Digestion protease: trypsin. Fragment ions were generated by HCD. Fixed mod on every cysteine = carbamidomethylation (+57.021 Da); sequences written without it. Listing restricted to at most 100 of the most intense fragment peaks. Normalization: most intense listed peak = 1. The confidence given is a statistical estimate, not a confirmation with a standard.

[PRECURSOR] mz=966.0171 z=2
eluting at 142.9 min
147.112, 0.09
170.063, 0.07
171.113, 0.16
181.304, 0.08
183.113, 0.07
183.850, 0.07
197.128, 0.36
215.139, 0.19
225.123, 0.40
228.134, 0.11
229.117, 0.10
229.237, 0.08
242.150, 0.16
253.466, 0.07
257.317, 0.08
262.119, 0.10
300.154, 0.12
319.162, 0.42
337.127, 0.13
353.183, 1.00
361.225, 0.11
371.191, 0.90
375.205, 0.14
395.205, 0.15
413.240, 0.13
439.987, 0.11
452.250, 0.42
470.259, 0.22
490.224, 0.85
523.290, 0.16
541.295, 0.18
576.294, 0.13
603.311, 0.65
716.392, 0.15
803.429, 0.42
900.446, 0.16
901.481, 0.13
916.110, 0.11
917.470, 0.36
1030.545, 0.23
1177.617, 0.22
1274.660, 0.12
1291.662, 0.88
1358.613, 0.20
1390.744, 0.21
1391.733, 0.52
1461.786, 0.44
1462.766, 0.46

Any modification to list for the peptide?
No, nothing to report.

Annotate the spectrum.
y1	147.112
int. VA	171.113
a2	215.139
b2-H2O	225.123
int. QV	228.134
int. LQ	242.150
int. NF	262.119
y3	319.162
b3-H2O	353.183
b3	371.191
int. NFL	375.205
b4-H2O	452.250
b4	470.259
y5	490.224
b5-H2O	523.290
b5	541.295
y6	603.311
y7	716.392
y8	803.429
y9-NH3	900.446
b8	901.481
y9	917.470
y10	1030.545
y11	1177.617
y12-NH3	1274.660
y12	1291.662
y13	1390.744
y14	1461.786

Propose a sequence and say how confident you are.
1. ELQVAVNFLNSILGNDGK [almost certain, 99%]